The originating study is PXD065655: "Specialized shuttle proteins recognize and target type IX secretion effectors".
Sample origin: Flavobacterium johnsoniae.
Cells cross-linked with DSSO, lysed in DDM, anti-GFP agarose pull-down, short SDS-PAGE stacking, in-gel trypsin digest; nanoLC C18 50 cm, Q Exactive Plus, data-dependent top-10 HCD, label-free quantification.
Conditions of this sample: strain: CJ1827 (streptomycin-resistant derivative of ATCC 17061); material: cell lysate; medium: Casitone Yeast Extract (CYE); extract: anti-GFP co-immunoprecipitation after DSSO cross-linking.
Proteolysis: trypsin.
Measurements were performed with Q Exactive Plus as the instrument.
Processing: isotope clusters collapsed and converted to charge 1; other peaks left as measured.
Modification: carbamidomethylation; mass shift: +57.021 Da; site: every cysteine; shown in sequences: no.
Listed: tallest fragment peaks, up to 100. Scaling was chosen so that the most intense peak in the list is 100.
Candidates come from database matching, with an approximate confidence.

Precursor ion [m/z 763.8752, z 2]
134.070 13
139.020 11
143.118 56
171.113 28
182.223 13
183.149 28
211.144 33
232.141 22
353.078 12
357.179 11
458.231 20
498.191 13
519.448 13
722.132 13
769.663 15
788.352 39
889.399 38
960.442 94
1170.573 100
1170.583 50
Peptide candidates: {"GIADPIATNDTPEGR": "99%"}
Chemical formula: C63H103N19O25
Theoretical neutral mass: 1525.7372 Da
Precursor error: -0.9 ppm
Bond coverage: 7 of 14
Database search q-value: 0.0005
Cleavage: one end was not made by the enzyme
Marked peaks: 143.118: a2 | 171.113: b2 | 183.149: internal PI-CO | 211.144: internal PI | 232.141: y2 | 357.179: b4 | 458.231: y4 | 788.352: y7 | 889.399: y8 | 960.442: y9 | 1170.573: y11